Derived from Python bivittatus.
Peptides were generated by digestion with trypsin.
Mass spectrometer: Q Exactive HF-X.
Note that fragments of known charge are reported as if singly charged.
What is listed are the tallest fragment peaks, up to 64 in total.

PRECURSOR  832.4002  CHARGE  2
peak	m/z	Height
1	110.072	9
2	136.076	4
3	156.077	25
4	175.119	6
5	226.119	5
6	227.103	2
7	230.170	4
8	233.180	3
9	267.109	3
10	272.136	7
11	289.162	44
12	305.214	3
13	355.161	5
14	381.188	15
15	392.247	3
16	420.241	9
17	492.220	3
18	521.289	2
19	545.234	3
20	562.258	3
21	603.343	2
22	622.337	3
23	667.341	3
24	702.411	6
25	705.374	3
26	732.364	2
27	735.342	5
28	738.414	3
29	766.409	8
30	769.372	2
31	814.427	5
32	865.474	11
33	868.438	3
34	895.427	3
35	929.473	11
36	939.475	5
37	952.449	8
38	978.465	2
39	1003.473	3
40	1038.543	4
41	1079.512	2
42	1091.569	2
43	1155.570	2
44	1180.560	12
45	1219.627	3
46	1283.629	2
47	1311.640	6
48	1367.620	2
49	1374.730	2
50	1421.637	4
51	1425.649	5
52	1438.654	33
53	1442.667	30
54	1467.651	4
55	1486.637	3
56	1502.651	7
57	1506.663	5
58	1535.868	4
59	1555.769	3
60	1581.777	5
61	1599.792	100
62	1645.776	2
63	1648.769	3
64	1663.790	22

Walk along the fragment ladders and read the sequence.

Precursor record: m/z 832.4002 | charge 2+ | neutral mass 1662.786 Da.

Take water plus a proton (19.018) as the start and read the y series from the C-terminus:
y1 175.119: +156.101 = R
y2 289.162: +114.043 = N
y? 562.258: +273.096 = possibly C(+57.02) + L/I, or S + W
y? 732.364: +170.106 = possibly A + V, or G + L/I
y? 895.427: +163.063 = Y
Going from the last y ion to the whole peptide (MH+): 768.37 = an unread stretch

b ions in order from the N-terminus, measured from a proton (1.007):
b1 420.241: +419.234 = D with the terminal +304.21
b2 521.289: +101.048 = T
b3 622.337: +101.048 = T
b4 769.372: +147.035 = M(+15.99)
b6 1003.473: +234.101 = possibly A + Y, or F + S, or H + P

The complement of y 732.364 lies 71.04 from b 1003.473: A
The complement of y 562.258 lies 99.07 from b 1003.473: V

That gives [TMTpro]-DTTM[Oxidation]YAV[273.096 Da]NR; these steps do not settle the rest.

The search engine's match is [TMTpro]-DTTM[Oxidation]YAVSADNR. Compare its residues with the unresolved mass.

- SAD: calculated 273.096, observed 273.096
Its calculated mass is 1662.784 Da, and the precursor gives 1662.786.

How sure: high, 99%
Matched peaks: y1 175.119, y2 289.162, y5 562.258, y7 732.364, y8 895.427, b1 420.241, b2 521.289, b3 622.337, b4 769.372, b6 1003.473, y2-NH3 272.136, y5-NH3 545.234, y9-CH4SO 978.465, y10-CH4SO 1079.512, y11-CH4SO 1180.560, b4-CH4SO 705.374, b5-CH4SO 868.438, b6-CH4SO 939.475, b7-CH4SO 1038.543, b10-CH4SO 1311.640, a1 392.247, prec 1663.790, immonium Y 136.076, cleaved tag 305.214